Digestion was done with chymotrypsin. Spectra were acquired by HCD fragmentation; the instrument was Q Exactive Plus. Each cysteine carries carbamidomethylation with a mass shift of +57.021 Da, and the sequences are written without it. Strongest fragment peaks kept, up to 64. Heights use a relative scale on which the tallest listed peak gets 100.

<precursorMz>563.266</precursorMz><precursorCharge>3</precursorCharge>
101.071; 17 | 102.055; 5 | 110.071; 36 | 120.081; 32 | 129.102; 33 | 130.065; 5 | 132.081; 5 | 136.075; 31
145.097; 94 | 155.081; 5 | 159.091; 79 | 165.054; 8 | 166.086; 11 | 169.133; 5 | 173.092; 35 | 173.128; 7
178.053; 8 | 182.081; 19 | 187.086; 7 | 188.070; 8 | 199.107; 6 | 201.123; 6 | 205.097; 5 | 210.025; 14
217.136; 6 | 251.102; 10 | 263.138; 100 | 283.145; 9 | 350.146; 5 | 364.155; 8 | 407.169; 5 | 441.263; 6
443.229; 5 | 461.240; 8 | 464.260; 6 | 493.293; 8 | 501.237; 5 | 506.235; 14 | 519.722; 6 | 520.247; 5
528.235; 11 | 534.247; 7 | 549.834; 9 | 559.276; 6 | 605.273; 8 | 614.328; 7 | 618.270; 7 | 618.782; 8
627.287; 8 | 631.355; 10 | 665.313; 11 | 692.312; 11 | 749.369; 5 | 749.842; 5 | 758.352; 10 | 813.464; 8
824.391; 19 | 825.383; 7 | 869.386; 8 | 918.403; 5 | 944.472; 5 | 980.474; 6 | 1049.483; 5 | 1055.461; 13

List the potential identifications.
TAWPDHGVPEHPTPF
Confidence: firm, 99%

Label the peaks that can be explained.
{"y2": 263.138, "a2": 145.097, "W immonium": 159.091, "H immonium": 110.071, "b2": 173.092, "F immonium": 120.081, "y7": 824.391, "int. PDHGV": 506.235, "y1": 166.086, "y12(2+)": 665.313, "y13(2+)": 758.352, "y4": 461.240, "b11-H2O(2+)": 605.273, "y9": 980.474, "y10(2+)": 559.276, "int. PT": 199.107, "int. PDHG": 407.169, "y4-H2O": 443.229, "int. PDH": 350.146, "E immonium": 102.055, "b2-H2O": 155.081}